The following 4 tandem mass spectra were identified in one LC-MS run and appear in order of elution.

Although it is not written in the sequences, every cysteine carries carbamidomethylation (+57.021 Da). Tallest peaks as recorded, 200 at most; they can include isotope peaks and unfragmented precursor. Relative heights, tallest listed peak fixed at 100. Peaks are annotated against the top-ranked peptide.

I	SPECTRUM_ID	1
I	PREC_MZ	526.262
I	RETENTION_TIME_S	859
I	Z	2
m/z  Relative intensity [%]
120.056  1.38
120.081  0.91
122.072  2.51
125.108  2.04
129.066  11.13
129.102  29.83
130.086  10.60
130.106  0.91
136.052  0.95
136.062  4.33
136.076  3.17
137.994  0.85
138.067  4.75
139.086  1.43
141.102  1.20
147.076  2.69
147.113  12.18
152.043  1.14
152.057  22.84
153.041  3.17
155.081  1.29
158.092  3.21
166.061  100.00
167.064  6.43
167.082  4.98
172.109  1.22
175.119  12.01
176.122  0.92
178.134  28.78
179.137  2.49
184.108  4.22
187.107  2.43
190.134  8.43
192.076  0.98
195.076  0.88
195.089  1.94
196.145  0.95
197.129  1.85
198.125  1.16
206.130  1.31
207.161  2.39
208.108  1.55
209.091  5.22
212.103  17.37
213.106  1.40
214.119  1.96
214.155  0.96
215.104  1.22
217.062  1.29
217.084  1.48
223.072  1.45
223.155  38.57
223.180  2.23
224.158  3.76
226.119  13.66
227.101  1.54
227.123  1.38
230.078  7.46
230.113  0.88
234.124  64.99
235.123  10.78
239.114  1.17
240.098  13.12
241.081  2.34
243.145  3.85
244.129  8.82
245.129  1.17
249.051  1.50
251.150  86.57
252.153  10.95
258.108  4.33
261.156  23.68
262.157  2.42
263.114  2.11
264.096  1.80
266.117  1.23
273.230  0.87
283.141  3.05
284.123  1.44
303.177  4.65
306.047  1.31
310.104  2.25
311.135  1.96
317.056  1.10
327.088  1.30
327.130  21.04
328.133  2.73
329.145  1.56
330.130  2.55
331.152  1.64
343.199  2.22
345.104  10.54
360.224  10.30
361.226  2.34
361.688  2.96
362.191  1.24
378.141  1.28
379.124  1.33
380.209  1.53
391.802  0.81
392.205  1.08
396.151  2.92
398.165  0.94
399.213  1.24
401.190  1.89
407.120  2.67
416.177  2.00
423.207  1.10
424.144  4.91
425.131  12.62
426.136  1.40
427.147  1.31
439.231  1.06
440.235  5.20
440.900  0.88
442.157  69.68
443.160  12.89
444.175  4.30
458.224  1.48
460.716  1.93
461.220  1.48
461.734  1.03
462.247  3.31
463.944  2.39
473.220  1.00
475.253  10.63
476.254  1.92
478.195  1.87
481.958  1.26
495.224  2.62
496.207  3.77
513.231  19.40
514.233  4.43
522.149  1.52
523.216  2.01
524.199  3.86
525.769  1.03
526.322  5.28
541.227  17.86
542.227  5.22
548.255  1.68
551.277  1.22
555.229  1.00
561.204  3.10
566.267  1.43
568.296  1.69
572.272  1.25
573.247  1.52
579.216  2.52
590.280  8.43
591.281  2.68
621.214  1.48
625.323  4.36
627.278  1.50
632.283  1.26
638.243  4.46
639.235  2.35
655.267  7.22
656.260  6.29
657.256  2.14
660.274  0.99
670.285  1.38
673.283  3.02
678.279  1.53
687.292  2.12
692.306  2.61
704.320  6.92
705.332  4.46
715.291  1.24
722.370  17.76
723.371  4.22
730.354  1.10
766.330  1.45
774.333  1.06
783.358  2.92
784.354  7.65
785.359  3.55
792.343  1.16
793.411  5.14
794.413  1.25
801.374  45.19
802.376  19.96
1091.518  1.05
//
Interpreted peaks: y1 (147.113), y2 (261.156), y3 (360.224), y4 (475.253), y5 (590.280), y6 (704.320), y7 (801.374), y7^2 (401.190), b2 (251.150), b4 (462.247), b6 (692.306), y1-H2O (129.102), y1-NH3 (130.086), y2-H2O (243.145), y2-NH3 (244.129), y3-NH3 (343.199), y4-NH3 (458.224), y5-H2O (572.272), y5-NH3 (573.247), y6-NH3 (687.292), y7-H2O (783.358), y7-NH3 (784.354), y8-H2O^2 (460.716), a2 (223.155), int(PND) (327.130), int(DVN) (329.145), int(DDV) (330.130), int(NDD) (345.104), int(PNDD) (442.157), int(NDDV) (444.175), int(PNDDV) (541.227), int(PNDDVN) (655.267), y1-H2O 13C (130.106), a2 13C (224.158), b2 13C (252.153), y2 13C (262.157), int(PND) 13C (328.133), y3 13C (361.226), int(PNDD) 13C (443.160), y8-H2O^2 13C (461.220), y4 13C (476.254), int(PNDDV) 13C (542.227), y5 13C (591.281), y7-NH3 13C (785.359), y7 13C (802.376)
Best candidate: IHPNDDVNK
Assignment confidence: 99%
Other candidates: none found
Molecular formula: C44H70N14O16; Share of listed intensity explained: 46%

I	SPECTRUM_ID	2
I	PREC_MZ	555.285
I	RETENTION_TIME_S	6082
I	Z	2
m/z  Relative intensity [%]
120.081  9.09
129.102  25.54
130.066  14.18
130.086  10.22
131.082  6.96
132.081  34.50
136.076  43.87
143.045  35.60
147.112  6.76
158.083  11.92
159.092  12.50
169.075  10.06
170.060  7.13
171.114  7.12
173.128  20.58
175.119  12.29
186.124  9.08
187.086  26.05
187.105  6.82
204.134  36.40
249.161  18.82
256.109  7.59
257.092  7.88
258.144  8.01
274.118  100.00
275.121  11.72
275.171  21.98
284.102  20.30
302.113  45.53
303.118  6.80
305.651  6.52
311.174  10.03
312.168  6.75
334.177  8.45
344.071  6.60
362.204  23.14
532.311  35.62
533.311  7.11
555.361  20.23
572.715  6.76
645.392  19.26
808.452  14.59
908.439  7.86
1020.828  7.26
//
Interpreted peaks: y1 (147.112), y2 (204.134), y3 (275.171), y4 (362.204), y6 (532.311), y7 (645.392), y8 (808.452), b2 (302.113), y1-H2O (129.102), y1-NH3 (130.086), y2-H2O (186.124), y2-NH3 (187.105), y3-NH3 (258.144), b2-H2O (284.102), a2 (274.118), int(IG) (171.114), int(YIG) (334.177), immonium Y (136.076), immonium W (159.092), a2 13C (275.121), b2 13C (303.118), y6 13C (533.311)
Best candidate: DWYIGLSAGK
Assignment confidence: 99%
Other candidates: none found
Molecular formula: C52H76N12O15; Share of listed intensity explained: 62%

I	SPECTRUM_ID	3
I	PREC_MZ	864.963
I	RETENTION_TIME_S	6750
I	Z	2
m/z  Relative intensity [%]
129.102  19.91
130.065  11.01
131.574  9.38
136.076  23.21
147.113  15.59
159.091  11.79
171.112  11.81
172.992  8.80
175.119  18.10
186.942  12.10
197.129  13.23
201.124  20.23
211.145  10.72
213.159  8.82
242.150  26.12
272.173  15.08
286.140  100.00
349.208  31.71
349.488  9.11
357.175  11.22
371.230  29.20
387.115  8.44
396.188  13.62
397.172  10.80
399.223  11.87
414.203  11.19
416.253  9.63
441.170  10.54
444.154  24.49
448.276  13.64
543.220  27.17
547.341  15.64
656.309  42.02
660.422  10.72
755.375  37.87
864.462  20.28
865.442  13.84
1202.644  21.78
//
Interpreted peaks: y1 (147.113), y3 (349.208), y4 (448.276), y5 (547.341), y6 (660.422), y11 (1202.644), b2 (171.112), b3 (286.140), b4 (399.223), y1-H2O (129.102), a4 (371.230), int(DLQ) (357.175), int(PDCA) (444.154), int(PDCAV) (543.220), int(PDCAVL) (656.309)
Best candidate: IGDLQPDCAVLVVTTK
Assignment confidence: 99%
Other candidates: none found
Molecular formula: C75H129N19O25S; Share of listed intensity explained: 54%

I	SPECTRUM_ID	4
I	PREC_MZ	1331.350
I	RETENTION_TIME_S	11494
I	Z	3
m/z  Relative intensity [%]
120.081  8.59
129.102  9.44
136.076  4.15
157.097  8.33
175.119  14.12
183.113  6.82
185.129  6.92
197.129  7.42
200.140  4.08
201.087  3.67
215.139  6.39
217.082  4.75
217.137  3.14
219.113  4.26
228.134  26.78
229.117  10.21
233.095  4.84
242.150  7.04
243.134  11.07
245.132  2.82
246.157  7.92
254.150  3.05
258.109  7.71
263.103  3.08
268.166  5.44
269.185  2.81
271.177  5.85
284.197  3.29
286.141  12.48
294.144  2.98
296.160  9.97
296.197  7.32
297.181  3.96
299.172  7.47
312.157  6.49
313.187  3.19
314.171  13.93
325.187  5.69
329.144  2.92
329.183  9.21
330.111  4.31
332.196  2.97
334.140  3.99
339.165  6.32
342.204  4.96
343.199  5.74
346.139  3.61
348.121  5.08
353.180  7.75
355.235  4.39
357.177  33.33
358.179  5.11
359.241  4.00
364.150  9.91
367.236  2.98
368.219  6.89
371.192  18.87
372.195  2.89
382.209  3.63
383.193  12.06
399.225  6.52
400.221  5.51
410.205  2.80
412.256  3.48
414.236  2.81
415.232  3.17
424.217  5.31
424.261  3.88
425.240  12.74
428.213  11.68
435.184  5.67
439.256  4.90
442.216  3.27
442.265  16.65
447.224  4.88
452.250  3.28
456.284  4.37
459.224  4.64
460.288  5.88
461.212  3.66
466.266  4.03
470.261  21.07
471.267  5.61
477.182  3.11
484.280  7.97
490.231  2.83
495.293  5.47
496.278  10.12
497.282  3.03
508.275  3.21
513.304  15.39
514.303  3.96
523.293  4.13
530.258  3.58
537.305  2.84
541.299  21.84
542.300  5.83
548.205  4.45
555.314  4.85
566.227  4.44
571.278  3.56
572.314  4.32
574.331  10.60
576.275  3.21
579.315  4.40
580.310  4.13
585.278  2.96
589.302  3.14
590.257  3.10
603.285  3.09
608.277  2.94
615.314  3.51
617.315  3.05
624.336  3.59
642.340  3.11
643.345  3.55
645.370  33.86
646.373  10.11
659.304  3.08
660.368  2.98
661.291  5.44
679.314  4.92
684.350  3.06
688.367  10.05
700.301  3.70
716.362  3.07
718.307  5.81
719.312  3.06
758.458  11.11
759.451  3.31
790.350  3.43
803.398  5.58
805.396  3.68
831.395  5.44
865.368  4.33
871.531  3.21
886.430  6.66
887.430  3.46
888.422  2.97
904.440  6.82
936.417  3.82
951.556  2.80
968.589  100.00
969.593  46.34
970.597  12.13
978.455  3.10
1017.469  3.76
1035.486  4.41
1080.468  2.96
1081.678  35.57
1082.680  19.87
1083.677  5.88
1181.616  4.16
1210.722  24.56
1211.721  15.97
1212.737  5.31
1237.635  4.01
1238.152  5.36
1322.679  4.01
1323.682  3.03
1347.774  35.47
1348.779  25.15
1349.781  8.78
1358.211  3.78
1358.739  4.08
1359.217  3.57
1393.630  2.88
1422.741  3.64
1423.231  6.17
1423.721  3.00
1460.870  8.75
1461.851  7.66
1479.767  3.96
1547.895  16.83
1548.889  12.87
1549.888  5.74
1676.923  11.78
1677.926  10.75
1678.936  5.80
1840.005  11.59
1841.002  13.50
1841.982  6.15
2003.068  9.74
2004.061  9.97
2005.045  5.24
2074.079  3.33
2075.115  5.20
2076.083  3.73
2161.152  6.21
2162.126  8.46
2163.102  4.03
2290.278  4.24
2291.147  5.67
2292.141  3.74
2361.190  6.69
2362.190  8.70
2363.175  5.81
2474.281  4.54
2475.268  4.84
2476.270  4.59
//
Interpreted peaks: y1 (175.119), y2 (246.157), y3 (359.241), y4 (460.288), y5 (574.331), y6 (645.370), y7 (758.458), y8 (871.531), y9 (968.589), y10 (1081.678), y11 (1210.722), y12 (1347.774), y13 (1460.870), y14 (1547.895), y15 (1676.923), y16 (1840.005), y17 (2003.068), y18 (2074.079), y19 (2161.152), y21 (2361.190), y22 (2474.281), y22^2 (1237.635), y25^2 (1358.211), y26^2 (1422.741), b3 (228.134), b4 (357.177), b5 (470.261), b6 (541.299), b7 (688.367), b8 (803.398), b9 (904.440), b10 (1035.486), y9-NH3 (951.556), b4-H2O (339.165), b5-H2O (452.250), b6-H2O (523.293), b9-H2O (886.430), b10-H2O (1017.469), a3 (200.140), a4 (329.183), a5 (442.265), a6 (513.304), a7 (660.368), int(GV-CO) (129.102), int(GV) (157.097), int(LA) (185.129), int(TI-H2O) (197.129), int(EA) (201.087), int(TI) (215.139), int(DT) (217.082), int(MI-CO) (217.137), int(AF) (219.113), int(VE) (229.117), int(TM) (233.095), int(AGI) (242.150), int(EL) (243.134), int(MI) (245.132), int(EAG) (258.109), int(FD) (263.103), int(GII) (284.197), int(GVE) (286.141), int(ELA-H2O) (296.160), int(IAN) (299.172), int(ELA) (314.171), int(DTM-H2O) (330.111), int(LAF) (332.196), int(AFD) (334.140), int(VEL) (342.204), int(FDT-H2O) (346.139), int(DTM) (348.121), int(AGII) (355.235), int(FDT) (364.150), int(IEAG) (371.192), int(GVEL) (399.225), int(IANT) (400.221), int(LIAN) (412.256), int(LAFD) (447.224), immonium F (120.081), immonium Y (136.076), b4 13C (358.179), int(IEAG) 13C (372.195), b5 13C (471.267), a6 13C (514.303), b6 13C (542.300), y6 13C (646.373), b9-H2O 13C (887.430), y9 13C (969.593), y9 13C2 (970.597), y10 13C (1082.680), y10 13C2 (1083.677), y11 13C (1211.721), y12 13C (1348.779), y12 13C2 (1349.781), y26^2 13C (1423.231), y26^2 13C2 (1423.721), y14 13C (1548.889), y14 13C2 (1549.888), y15 13C (1677.926), y15 13C2 (1678.936), y16 13C (1841.002), y17 13C (2004.061), y21 13C (2362.190), y21 13C2 (2363.175), y22 13C (2475.268), y22 13C2 (2476.270)
Best candidate: AGVELAFDTMIEAGIIAESAYYESLHELPLIANTIAR
Assignment confidence: 99%
Other candidates: none found
Molecular formula: C180H283N43O57S; Share of listed intensity explained: 72%

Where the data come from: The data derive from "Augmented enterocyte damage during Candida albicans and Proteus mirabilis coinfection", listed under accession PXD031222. Species listed for the study: Candida albicans and Proteus mirabilis HI4320. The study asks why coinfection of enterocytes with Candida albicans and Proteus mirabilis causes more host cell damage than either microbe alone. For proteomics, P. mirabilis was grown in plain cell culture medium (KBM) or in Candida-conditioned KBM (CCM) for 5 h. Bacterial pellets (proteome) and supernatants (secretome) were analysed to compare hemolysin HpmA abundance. Recorded for this sample: strain: HI4320; medium: KBM cell culture medium; treatment: none (unconditioned medium); time: 5 h. Protease used: trypsin. Recorded on Q Exactive HF.